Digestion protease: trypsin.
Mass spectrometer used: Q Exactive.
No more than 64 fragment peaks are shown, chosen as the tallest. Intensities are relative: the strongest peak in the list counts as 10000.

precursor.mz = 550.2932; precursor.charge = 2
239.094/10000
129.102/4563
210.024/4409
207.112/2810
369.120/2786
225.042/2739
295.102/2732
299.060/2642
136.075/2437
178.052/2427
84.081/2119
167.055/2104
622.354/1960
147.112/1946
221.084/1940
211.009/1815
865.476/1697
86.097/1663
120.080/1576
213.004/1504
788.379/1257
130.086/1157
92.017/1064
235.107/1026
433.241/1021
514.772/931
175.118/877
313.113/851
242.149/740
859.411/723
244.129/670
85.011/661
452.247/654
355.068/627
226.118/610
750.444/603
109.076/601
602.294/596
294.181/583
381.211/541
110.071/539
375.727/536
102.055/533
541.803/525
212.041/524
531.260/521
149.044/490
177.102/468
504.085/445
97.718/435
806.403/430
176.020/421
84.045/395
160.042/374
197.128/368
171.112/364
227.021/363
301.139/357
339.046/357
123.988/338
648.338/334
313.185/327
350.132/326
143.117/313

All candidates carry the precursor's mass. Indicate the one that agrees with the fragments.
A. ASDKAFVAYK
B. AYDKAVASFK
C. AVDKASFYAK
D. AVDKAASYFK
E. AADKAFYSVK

Best fit: B
b and y ions matched: 3 for A, 14 for B, 4 for C, 5 for D and 2 for E.

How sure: 0.99
What each peak is: 147.112 (y1) | 294.181 (y2) | 381.211 (y3) | 452.247 (y4) | 622.354 (y6) | 750.444 (y7) | 375.727 (y7++) | 865.476 (y8) | 433.241 (y8++) | 514.772 (y9++) | 235.107 (b2) | 350.132 (b3) | 648.338 (b6) | 806.403 (b8) | 129.102 (y1-H2O) | 130.086 (y1-NH3) | 531.260 (b5-H2O) | 207.112 (a2) | 242.149 (int AVA) | 84.081 (immonium K-NH3) | 120.080 (immonium F) | 136.075 (immonium Y)